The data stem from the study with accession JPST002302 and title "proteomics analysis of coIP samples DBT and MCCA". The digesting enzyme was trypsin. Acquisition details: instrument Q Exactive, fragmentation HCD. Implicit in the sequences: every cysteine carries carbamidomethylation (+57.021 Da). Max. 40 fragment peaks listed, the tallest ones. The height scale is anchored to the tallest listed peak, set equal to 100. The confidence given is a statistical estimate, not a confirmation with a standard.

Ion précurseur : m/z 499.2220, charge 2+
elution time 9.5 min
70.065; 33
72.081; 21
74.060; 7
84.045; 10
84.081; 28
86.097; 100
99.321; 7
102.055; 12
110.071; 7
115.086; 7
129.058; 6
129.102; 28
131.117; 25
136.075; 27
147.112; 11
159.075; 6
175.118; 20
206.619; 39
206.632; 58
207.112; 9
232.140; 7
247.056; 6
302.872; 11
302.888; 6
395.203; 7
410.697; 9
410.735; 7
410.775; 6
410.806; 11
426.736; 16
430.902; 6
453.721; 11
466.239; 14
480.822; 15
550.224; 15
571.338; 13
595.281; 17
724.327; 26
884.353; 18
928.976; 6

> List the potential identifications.
1. ICEEAYGR (secure, 99%)

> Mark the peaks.
- immonium E-H2O, 84.045
- immonium L/I, 86.097
- immonium E, 102.055
- immonium Y, 136.075
- y1, 175.118
- y2, 232.140
- y3, 395.203
- y4, 466.239
- y5, 595.281
- y6, 724.327
- y7, 884.353